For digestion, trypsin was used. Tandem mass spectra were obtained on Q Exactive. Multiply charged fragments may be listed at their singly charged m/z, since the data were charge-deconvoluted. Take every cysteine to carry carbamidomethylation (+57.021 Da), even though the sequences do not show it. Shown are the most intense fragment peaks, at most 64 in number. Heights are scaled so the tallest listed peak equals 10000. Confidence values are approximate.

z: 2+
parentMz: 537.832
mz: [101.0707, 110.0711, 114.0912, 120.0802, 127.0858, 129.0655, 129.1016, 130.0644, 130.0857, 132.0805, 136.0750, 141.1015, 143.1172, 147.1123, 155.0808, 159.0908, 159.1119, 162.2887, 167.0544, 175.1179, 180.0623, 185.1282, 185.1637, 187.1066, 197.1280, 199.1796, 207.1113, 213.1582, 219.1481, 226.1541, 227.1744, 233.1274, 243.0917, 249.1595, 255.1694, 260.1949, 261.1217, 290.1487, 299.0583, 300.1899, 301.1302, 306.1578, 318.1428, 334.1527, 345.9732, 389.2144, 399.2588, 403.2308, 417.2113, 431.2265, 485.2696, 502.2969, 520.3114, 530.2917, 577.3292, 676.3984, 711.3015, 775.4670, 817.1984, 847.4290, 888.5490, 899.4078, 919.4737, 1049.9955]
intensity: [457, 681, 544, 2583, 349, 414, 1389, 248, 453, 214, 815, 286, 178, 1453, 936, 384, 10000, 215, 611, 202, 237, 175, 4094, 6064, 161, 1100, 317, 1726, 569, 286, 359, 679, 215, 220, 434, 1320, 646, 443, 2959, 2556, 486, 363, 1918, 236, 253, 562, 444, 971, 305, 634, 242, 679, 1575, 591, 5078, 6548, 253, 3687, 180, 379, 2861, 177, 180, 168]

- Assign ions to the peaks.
  147.11 [y1 +K], 260.19 [y2 +L], 520.31 [y4 +PY], 577.33 [y5 +G], 676.40 [y6 +V], 775.47 [y7 +V], 888.55 [y8 +I], 187.11 [b2 +SV], 300.19 [b3 +I], 399.26 [b4 +V], 129.10 [y1-H2O], 130.09 [y1-NH3], 502.30 [y4-H2O], 159.11 [a2], 127.09 [int. GP-CO], 155.08 [int. GP], 185.16 [int. VI-CO], 213.16 [int. VI], 233.13 [int. PY-CO], 261.12 [int. PY], 318.14 [int. GPY], 417.21 [int. VGPY], 431.23 [int. GPYL], 136.08 [imm(Y)]

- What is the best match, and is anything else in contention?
  SVIVVGPYLK, 0.99

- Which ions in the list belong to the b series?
  b2, b3 and b4.

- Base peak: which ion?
  m/z 159.1119 = a2; the first 2 residues (SV), charge 1+, minus CO.